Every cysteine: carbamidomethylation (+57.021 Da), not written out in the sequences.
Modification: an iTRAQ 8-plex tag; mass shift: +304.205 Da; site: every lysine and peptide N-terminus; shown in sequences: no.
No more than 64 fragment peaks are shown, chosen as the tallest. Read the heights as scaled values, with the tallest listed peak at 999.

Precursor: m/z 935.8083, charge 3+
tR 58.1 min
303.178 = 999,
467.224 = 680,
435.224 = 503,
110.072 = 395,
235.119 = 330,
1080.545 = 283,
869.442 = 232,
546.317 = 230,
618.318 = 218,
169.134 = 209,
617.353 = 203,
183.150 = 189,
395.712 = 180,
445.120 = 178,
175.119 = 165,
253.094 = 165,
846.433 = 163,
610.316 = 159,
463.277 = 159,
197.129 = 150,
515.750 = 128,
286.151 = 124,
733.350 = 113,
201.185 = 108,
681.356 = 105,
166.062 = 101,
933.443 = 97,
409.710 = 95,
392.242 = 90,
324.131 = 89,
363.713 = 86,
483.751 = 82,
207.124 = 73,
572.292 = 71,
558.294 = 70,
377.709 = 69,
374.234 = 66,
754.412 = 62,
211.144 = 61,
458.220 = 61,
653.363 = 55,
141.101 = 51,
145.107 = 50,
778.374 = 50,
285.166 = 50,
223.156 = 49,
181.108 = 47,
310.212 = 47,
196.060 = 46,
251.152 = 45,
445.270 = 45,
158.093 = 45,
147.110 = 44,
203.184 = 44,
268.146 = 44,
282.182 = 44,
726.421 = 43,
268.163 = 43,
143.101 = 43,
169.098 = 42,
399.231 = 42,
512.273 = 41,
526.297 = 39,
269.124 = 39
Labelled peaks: 110.072 is H immonium, 141.101 is internal AP-CO, 158.093 is y1-NH3, 169.098 is internal AP, 169.134 is internal PV-CO, 175.119 is y1, 183.150 is internal PI-CO, 197.129 is internal PV, 207.124 is internal PH-CO, 211.144 is internal PI, 223.156 is internal HL-CO, 235.119 is internal PH, 251.152 is internal HL, 253.094 is internal HD, 268.163 is internal APV, 282.182 is internal PIA, 285.166 is y2-H2O, 286.151 is y2-NH3, 303.178 is y2, 310.212 is internal PVL, 324.131 is internal AHD, 392.242 is b1, 409.710 is b5^2, 445.270 is b2-H2O, 458.220 is b6-H2O^2, 463.277 is b2, 467.224 is b6^2, 512.273 is internal PVLSD, 515.750 is b7^2, 546.317 is b3-CH4SO, 572.292 is b8^2, 610.316 is b3, 617.353 is b4-CH4SO, 618.318 is y5, 653.363 is a4, 681.356 is b4, 733.350 is y6, 754.412 is b5-CH4SO, 846.433 is y7, 869.442 is b6-CH4SO, 933.443 is b6, 1080.545 is y9
Potential peptides:
#1 SAM[+15.9949]AHDPIAPVLSDPHLDTVDQR [almost certain, 99%]
Elemental formula: C113[13C]7H193N34[15N]O40S
Share of listed intensity explained: 77%
From protein: FAM20 C-terminal domain-containing protein (Fam20b, A6ID16)
Residues: 356-378

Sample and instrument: Organism of origin: Rattus rattus. Sample conditions: material: INS-1E insulinoma cells; strain: INS-1E. Proteins were cut into peptides with trypsin. Instrument: LTQ Orbitrap Velos, HCD.